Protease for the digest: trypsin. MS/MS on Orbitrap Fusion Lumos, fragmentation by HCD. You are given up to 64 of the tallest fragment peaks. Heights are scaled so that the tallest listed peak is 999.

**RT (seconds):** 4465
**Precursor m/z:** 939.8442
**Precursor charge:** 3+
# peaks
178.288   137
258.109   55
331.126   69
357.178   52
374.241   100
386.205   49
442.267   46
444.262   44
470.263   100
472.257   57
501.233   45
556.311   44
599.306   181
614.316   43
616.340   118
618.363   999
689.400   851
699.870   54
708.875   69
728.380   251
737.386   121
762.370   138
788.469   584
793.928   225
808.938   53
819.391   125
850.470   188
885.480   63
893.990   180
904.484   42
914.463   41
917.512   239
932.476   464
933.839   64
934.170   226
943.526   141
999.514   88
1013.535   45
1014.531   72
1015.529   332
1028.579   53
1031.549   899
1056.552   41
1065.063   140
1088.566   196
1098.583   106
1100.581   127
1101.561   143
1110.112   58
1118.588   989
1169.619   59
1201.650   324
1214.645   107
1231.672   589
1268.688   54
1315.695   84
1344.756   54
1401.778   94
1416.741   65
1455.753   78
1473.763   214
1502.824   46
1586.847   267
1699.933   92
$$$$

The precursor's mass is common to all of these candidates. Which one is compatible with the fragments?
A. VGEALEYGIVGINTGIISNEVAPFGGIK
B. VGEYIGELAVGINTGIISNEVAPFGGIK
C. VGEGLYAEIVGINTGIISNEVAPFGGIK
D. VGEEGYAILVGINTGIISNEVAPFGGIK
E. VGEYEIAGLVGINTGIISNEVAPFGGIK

It's A: VGEALEYGIVGINTGIISNEVAPFGGIK.

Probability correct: 99%
Peaks accounted for: y6 = 618.363 | y11 = 1118.588 | b10 = 1031.549 | y7 = 689.400 | y12 = 1231.672 | y8 = 788.469 | b9 = 932.476 | b12 = 1201.650 | b16 = 1586.847 | y9 = 917.512 | prec-NH3+++ = 934.170 | b15 = 1473.763 | b11 = 1088.566 | b6 = 599.306 | y18++ = 893.990 | y11-NH3 = 1101.561 | y19++ = 943.526 | b7 = 762.370 | y11-H2O = 1100.581 | b8 = 819.391 | y12++ = 616.340 | y12-NH3 = 1214.645 | y4 = 374.241 | b5 = 470.263 | y14 = 1401.778 | b17 = 1699.933 | b13 = 1315.695 | b15-H2O = 1455.753 | y10-NH3 = 1014.531 | internal SNE = 331.126 | b14 = 1416.741 | prec-H2O+++ = 933.839 | y18-NH3++ = 885.480 | y22++ = 1110.112 | internal PFGGI = 472.257 | internal GEA = 258.109 | y13 = 1344.756 | y16++ = 808.938 | y21++ = 1028.579 | b4 = 357.178 | internal GINT = 386.205 | a5 = 442.267 | y15 = 1502.824 | b10-H2O = 1013.535 | a9 = 904.484 | b9-H2O = 914.463